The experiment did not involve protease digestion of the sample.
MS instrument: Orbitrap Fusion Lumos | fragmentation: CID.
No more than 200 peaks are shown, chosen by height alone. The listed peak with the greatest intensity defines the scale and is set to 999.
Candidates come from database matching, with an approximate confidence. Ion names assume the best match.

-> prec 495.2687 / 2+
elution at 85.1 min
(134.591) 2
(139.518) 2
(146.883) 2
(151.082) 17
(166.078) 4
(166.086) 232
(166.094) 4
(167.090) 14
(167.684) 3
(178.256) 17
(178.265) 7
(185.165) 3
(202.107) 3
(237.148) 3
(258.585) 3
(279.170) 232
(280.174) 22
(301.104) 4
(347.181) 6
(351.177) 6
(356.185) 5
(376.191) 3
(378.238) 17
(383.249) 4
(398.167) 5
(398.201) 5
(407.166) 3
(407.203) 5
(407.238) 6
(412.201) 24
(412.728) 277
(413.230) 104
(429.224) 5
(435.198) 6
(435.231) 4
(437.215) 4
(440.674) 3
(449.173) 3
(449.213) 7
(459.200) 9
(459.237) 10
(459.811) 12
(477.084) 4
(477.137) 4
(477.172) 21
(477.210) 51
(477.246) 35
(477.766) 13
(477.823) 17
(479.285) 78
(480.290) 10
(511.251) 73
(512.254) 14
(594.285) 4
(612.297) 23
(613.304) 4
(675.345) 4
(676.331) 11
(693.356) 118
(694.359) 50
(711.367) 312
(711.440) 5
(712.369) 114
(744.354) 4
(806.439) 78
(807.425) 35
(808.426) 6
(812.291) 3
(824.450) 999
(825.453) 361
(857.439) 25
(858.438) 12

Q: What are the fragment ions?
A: 166.086 y1+, 279.170 y2+, 378.238 y3+, 479.285 y4+, 398.167 b4+, 511.251 b5+, 612.297 b6+, 711.367 b7+, 824.450 b8+, 594.285 b6-H2O+, 693.356 b7-H2O+, 806.439 b8-H2O+, 807.425 b8-NH3+, 167.090 y1+ isotope, 280.174 y2+ isotope, 480.290 y4+ isotope, 512.254 b5+ isotope, 613.304 b6+ isotope, 694.359 b7-H2O+ isotope, 712.369 b7+ isotope, 808.426 b8-NH3+ isotope, 825.453 b8+ isotope

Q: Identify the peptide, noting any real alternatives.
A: NPADITVLF (prob. 99%)

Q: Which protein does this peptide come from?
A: Negative elongation factor C/D (NELFCD, Q8IXH7), residues 306 to 314.

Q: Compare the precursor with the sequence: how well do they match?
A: m/z (calc) = 495.2687; error = -0.1 ppm.

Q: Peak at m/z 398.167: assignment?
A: m/z 398.167 is identified as b4+, representing the first 4 residues (NPAD), charge 1+.